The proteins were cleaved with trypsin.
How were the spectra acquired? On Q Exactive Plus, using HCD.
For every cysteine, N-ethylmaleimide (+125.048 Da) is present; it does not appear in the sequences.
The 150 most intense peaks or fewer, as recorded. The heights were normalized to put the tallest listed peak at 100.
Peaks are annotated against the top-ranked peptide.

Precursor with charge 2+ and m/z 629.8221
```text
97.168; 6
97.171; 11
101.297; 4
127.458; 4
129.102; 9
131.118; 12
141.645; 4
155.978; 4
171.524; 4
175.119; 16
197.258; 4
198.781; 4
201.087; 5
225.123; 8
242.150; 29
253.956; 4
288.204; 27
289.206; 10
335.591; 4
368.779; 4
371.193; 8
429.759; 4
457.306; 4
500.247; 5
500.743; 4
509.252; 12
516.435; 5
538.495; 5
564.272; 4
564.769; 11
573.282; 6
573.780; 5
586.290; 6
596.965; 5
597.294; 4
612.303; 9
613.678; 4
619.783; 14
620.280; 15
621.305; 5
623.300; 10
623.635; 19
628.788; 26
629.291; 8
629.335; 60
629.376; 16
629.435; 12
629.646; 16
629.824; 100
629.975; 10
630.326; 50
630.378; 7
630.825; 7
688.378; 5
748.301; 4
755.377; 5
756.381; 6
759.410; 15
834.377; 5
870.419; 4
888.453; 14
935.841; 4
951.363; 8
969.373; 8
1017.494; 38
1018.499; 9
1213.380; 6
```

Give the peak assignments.
y1 at 175.119, internal EA at 201.087, b2-NH3 at 225.123, b2 at 242.150, b3 at 371.193, y8-H2O^2 at 500.247, y8^2 at 509.252, y9-H2O^2 at 564.272, y9-NH3^2 at 564.769, y9^2 at 573.282, y9^2 isotope at 573.780, precursor-NH3^2 at 621.305, precursor^2 at 629.824, precursor^2 isotope at 630.326, precursor^2 2nd isotope at 630.825, y5 at 688.378, y6 at 759.410, y7 at 888.453, y8 at 1017.494, y8 isotope at 1018.499

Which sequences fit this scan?
LQEEAEQQKR
Conf.: 99%

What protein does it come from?
Transport and Golgi organization protein 1 (Tango1, Q9VMA7), residues 546 to 555.